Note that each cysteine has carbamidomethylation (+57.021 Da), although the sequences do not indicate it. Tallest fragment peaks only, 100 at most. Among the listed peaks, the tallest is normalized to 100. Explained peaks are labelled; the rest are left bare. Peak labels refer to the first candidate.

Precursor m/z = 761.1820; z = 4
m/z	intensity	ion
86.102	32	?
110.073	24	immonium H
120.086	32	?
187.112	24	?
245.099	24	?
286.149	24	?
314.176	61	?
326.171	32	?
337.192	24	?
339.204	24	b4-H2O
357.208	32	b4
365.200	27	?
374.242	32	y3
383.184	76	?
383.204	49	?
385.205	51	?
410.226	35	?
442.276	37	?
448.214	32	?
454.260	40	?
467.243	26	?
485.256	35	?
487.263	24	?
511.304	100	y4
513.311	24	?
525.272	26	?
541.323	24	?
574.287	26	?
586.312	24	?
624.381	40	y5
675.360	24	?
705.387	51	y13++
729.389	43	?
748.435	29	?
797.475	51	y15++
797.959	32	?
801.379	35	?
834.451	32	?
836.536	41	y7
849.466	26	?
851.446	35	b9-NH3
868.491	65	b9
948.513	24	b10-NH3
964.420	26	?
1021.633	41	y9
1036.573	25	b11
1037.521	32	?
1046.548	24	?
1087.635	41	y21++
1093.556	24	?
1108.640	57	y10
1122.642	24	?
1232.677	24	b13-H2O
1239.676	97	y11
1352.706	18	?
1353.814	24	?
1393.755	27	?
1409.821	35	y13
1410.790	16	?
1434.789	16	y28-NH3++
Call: VGVTALQQAPAVDVVAIGLMSGQVIIHNIK (confidence 90%)
Formula: C136H233N37O39S | Theoretical neutral mass: 3040.7107 Da | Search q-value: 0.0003 | Protein: WD repeat-containing protein 36 (WDR36, Q8NI36) | Order taken from the database: V1-T4, A5-A9, P10-A11, V12-V15, A16-I17, G18-L19, G22-Q23, V24-I25, N28-K30

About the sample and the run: organism=Homo sapiens. The protease used was trypsin. Instrument used: TripleTOF 5600.